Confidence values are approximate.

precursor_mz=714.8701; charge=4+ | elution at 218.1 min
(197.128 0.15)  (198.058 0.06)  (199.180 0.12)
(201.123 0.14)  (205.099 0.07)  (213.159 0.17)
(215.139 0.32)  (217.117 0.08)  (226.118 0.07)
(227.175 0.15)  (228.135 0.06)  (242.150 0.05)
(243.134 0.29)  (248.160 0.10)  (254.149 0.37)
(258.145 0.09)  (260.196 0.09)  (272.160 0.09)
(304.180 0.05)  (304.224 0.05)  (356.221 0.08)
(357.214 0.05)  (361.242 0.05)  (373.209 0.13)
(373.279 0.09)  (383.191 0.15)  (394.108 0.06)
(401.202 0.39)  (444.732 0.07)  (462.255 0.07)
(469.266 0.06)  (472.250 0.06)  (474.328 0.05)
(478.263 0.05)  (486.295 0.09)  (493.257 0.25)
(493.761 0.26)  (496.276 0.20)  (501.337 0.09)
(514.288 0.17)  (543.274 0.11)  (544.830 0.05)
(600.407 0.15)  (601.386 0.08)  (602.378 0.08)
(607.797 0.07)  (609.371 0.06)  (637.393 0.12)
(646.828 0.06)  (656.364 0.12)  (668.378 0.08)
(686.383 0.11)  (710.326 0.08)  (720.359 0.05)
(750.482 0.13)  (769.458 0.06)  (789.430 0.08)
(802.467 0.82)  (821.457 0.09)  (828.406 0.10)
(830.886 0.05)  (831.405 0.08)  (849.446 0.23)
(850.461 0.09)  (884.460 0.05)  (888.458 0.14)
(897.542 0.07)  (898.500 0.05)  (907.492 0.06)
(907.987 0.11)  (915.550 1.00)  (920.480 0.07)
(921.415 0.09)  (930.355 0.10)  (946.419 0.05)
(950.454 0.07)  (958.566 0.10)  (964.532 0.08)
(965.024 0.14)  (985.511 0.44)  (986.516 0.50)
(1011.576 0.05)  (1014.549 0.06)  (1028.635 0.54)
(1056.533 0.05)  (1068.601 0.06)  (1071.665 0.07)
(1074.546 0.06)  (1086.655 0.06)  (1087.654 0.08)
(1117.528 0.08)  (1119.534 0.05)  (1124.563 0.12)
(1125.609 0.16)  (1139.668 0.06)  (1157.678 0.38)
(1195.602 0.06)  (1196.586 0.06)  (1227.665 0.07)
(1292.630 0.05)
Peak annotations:
248.160 y2+ +TK
361.242 y3+ +L
474.328 y4+ +L
637.393 y5+ +Y
750.482 y6+ +L
897.542 y7+ +F
1011.576 y9+ +GG
1068.601 y10+ +G
1125.609 y11+ +G
394.108 b3+ +MM[+15.9949]D
383.191 b10+++
710.326 b13++ +GQS
830.886 b16++ +LAG
469.266 y8-NH3++
964.532 y20-H2O++
965.024 y20-NH3++
Peptide call: MM[+15.9949]DVLAPHVHGQSLAGAGGGGFLYLLTK
P(correct): 0.70
Next best: M[+15.9949]MDVLAPHVHGQSLAGAGGGGFLYLLTK (0.20)
Neutral mass: 2855.451 Da

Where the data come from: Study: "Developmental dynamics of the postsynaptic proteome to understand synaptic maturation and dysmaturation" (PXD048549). Species listed for the study: Callithrix jacchus and Mus musculus. Recorded for this sample: health: normal; time: adult; extract: postsynaptic density fraction. The proteins were cleaved with trypsin. Mass spectrometer: Q Exactive HF-X. Fragmentation method: HCD.